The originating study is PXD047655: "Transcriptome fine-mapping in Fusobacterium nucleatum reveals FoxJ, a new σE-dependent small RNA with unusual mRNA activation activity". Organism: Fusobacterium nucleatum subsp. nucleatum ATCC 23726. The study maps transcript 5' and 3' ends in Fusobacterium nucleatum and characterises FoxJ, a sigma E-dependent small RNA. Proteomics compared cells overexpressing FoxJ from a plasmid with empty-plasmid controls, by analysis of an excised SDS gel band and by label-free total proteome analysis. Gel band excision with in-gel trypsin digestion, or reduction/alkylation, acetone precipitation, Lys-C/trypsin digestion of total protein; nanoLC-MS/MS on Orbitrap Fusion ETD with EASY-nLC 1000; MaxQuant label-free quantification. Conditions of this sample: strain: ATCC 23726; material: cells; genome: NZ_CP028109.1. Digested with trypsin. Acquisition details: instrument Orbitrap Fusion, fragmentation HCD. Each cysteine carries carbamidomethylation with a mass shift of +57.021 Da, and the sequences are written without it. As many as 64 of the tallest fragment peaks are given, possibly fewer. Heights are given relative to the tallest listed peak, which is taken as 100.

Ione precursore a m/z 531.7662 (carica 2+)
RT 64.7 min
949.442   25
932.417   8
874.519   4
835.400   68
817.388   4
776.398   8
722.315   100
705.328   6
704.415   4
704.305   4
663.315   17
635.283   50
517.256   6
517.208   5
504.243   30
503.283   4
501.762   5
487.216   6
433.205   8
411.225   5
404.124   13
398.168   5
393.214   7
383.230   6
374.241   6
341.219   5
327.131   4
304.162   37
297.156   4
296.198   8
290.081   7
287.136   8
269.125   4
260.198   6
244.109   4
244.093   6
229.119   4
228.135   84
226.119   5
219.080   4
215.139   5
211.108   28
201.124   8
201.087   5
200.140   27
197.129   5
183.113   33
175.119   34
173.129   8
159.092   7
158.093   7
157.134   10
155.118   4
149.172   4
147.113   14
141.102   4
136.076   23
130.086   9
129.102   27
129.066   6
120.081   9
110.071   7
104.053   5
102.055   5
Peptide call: LNLSMAEER
Assignment confidence: 99%
Also possible: -
Formula: C43H75N13O16S
Explained intensity: 69%
Bond coverage: 8 of 8
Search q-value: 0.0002
Species: Fusobacterium nucleatum
Precursor neutral mass: 1061.518 Da
Order not shown by the fragments: none
Assignments:
949.442   25 <y8+>
932.417   8 <y8-NH3+>
874.519   4 <?>
835.400   68 <y7+>
817.388   4 <y7-H2O+>
776.398   8 <?>
722.315   100 <y6+>
705.328   6 <?>
704.415   4 <?>
704.305   4 <y6-H2O+>
663.315   17 <?>
635.283   50 <y5+>
517.256   6 <?>
517.208   5 <?>
504.243   30 <y4+>
503.283   4 <?>
501.762   5 <?>
487.216   6 <y4-NH3+>
433.205   8 <y3+>
411.225   5 <b4-NH3+>
404.124   13 <?>
398.168   5 <?>
393.214   7 <?>
383.230   6 <?>
374.241   6 <?>
341.219   5 <b3+>
327.131   4 <?>
304.162   37 <y2+>
297.156   4 <?>
296.198   8 <?>
290.081   7 <?>
287.136   8 <y2-NH3+>
269.125   4 <?>
260.198   6 <?>
244.109   4 <y4-NH3++>
244.093   6 <?>
229.119   4 <?>
228.135   84 <b2+>
226.119   5 <?>
219.080   4 <SM internal>
215.139   5 <?>
211.108   28 <b2-NH3+>
201.124   8 <LS internal>
201.087   5 <AE internal>
200.140   27 <a2+>
197.129   5 <?>
183.113   33 <LS-H2O internal>
175.119   34 <y1+>
173.129   8 <LS-CO internal>
159.092   7 <?>
158.093   7 <y1-NH3+>
157.134   10 <?>
155.118   4 <?>
149.172   4 <?>
147.113   14 <?>
141.102   4 <?>
136.076   23 <?>
130.086   9 <?>
129.102   27 <?>
129.066   6 <?>
120.081   9 <?>
110.071   7 <?>
104.053   5 <imm(M)>
102.055   5 <imm(E)>